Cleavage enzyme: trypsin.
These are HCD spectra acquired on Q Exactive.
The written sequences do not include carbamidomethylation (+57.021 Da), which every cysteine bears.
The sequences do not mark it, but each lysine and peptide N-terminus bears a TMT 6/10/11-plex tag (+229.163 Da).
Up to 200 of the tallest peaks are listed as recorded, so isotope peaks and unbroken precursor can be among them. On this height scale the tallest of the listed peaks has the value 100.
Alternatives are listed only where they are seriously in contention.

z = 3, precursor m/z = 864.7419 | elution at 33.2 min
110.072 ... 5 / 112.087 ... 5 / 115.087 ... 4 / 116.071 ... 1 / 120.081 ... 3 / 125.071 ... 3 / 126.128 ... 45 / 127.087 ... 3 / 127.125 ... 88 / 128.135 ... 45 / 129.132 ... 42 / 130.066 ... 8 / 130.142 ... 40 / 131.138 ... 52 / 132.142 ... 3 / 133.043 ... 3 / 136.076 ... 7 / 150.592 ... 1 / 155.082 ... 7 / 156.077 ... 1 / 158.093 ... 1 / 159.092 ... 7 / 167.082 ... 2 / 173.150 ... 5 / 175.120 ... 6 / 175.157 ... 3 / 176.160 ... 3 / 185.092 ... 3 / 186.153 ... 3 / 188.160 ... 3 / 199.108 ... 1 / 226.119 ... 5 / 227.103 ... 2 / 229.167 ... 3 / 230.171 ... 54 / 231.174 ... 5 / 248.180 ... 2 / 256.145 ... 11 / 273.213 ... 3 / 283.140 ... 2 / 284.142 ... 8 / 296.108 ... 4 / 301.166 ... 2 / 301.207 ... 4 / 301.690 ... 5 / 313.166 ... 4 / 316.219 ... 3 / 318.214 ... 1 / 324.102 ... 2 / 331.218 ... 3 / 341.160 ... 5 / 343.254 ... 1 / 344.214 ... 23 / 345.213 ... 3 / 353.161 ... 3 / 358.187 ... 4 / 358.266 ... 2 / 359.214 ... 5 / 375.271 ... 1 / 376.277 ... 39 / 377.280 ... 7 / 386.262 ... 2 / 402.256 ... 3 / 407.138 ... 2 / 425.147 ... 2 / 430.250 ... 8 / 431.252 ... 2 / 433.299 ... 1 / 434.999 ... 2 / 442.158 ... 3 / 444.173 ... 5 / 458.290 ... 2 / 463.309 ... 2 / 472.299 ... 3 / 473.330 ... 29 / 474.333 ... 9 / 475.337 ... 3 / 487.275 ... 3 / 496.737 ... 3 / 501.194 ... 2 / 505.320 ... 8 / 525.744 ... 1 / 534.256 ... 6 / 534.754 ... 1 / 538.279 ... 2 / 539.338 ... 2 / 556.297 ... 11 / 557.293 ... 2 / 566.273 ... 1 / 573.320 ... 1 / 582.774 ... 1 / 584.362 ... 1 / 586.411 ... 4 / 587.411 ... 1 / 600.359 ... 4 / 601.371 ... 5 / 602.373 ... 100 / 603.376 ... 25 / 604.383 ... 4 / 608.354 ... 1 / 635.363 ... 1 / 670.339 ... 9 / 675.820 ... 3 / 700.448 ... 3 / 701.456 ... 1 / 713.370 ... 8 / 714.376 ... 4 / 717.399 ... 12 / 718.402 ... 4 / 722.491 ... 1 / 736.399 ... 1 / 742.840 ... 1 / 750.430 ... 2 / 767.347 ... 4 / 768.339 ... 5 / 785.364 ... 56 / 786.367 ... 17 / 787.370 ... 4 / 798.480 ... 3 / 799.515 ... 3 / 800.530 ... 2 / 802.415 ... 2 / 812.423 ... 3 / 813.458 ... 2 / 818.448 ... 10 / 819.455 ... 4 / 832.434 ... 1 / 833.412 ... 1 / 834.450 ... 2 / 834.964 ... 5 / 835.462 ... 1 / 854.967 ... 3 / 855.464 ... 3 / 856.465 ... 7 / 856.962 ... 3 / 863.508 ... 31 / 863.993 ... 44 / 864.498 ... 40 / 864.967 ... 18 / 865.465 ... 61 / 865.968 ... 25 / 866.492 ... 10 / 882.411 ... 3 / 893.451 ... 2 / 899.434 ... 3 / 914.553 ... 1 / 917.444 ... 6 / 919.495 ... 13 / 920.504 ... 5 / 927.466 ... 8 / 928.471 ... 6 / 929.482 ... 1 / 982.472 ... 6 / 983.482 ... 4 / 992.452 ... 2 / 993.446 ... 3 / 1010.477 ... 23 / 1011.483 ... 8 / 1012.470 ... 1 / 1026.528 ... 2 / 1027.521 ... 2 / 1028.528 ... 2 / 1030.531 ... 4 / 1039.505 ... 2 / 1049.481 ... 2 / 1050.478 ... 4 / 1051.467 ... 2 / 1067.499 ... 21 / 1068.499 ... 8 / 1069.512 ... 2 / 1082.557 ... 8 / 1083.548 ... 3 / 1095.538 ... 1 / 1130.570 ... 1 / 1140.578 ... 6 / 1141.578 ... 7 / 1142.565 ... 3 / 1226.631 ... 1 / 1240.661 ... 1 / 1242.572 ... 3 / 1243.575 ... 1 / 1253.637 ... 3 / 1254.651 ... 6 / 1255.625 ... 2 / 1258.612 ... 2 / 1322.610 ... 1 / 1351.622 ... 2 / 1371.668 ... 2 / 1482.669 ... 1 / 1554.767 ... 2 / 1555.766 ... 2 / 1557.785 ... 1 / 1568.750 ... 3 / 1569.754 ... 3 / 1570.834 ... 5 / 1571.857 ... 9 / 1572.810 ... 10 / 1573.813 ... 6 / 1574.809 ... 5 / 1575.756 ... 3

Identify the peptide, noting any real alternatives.
NPDNDPQGPWCYTTDPEK, confident

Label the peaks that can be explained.
376.277 (y1) | 505.320 (y2) | 602.373 (y3) | 301.690 (y3²⁺) | 717.399 (y4) | 818.448 (y5) | 919.495 (y6) | 1082.557 (y7) | 344.214 (b1) | 556.297 (b3) | 670.339 (b4) | 785.364 (b5) | 882.411 (b6) | 1010.477 (b7) | 1067.499 (b8) | 358.266 (y1-H2O) | 584.362 (y3-H2O) | 538.279 (b3-H2O) | 767.347 (b5-H2O) | 768.339 (b5-NH3) | 993.446 (b7-NH3) | 1049.481 (b8-H2O) | 1050.478 (b8-NH3) | 316.219 (a1) | 1039.505 (a8) | 127.087 (int GP-CO) | 155.082 (int GP) | 199.108 (int PE-CO) | 226.119 (int PQ) | 227.103 (int PE) | 256.145 (int PW-CO) | 283.140 (int PQG) | 284.142 (int PW) | 296.108 (int CY-CO) | 324.102 (int CY) | 341.160 (int GPW) | 407.138 (int CYT-H2O) | 425.147 (int CYT) | 442.158 (int PDND) | 444.173 (int PWC) | 501.194 (int GPWC) | 566.273 (int PQGPW) | 133.043 (Imm-C(cam)) | 136.076 (Imm-Y) | 159.092 (Imm-W) | 230.171 (intact tag) | 126.128 (reporter ion) | 127.125 (reporter ion) | 128.135 (reporter ion) | 129.132 (reporter ion) | 130.142 (reporter ion) | 131.138 (reporter ion) | 132.142 (reporter ion+i) | 231.174 (intact tag+i) | 377.280 (y1+i) | 603.376 (y3+i) | 604.383 (y3+2i) | 718.402 (y4+i) | 786.367 (b5+i) | 787.370 (b5+2i) | 819.455 (y5+i) | 920.504 (y6+i) | 1011.483 (b7+i) | 1068.499 (b8+i)

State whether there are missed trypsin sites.
Count: 0.

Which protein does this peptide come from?
Plasminogen (PLG, P00747), residues 154 to 171.